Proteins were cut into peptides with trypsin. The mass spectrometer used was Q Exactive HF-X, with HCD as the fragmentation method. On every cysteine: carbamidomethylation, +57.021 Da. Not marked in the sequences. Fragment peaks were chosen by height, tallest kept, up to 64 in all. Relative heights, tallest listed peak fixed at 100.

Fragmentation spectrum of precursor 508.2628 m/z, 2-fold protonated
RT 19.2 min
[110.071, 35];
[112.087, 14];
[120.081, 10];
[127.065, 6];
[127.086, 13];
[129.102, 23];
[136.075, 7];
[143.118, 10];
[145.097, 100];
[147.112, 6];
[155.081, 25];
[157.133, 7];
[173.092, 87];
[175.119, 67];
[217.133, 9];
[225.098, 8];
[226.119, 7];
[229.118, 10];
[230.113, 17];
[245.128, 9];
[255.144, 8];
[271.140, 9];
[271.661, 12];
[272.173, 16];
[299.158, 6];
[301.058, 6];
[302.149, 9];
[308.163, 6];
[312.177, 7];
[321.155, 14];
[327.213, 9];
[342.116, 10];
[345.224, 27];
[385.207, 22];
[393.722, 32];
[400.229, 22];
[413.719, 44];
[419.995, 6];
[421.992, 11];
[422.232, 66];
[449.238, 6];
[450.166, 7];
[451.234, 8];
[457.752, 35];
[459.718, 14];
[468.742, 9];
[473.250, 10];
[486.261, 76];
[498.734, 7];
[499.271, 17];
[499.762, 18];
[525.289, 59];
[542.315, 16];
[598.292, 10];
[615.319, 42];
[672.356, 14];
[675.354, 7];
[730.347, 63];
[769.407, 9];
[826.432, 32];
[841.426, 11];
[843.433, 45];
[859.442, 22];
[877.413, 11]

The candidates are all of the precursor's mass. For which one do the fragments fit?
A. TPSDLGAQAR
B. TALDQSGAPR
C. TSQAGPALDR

B, peptide TALDQSGAPR.

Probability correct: 99%
What each peak is: a2 at 145.097; b2 at 173.092; y1 at 175.119; y7 at 730.347; y8 at 843.433; y6 at 615.319; b2-H2O at 155.081; y4 at 400.229; y2 at 272.173; imm. R-NH3 at 112.087; y2-NH3 at 255.144; internal-GAP at 226.119; y6-H2O^2 at 299.158; y6^2 at 308.163